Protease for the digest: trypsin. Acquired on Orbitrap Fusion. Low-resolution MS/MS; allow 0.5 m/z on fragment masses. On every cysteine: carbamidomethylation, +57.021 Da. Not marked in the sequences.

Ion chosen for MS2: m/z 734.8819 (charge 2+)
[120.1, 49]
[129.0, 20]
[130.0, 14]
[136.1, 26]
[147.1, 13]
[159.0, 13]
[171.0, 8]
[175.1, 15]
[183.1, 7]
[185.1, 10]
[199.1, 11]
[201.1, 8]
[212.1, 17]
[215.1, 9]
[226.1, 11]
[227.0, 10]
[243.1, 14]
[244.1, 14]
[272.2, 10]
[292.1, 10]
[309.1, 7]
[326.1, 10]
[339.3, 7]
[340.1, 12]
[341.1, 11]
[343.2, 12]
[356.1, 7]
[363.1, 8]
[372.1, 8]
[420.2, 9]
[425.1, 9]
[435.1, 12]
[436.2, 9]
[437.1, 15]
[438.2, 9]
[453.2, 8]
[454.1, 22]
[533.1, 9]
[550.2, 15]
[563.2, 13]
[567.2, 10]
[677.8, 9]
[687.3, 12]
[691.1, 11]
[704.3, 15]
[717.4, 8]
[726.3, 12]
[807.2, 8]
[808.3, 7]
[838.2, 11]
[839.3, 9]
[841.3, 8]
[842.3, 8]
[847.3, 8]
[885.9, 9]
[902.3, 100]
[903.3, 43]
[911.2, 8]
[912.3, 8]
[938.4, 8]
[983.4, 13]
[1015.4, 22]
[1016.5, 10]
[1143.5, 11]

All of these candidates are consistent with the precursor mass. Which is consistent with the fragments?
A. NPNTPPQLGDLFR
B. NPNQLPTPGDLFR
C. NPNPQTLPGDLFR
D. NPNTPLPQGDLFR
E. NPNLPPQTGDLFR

B fits best.

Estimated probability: 99%
Ion assignments: 175.1 [y1+ +R] | 435.1 [y3+ +LF] | 704.3 [y6+ +PGD] | 902.3 [y8+ +PT] | 1015.4 [y9+ +L] | 1143.5 [y10+ +Q] | 677.8 [y12++ +PN] | 212.1 [b2+ +NP] | 326.1 [b3+ +N] | 454.1 [b4+ +Q] | 567.2 [b5+ +L] | 687.3 [y6-NH3+] | 309.1 [b3-NH3+] | 437.1 [b4-NH3+] | 550.2 [y4+ or b5-NH3+] | 120.1 [imm(F)] | 903.3 [y8+ isotope] | 1016.5 [y9+ isotope]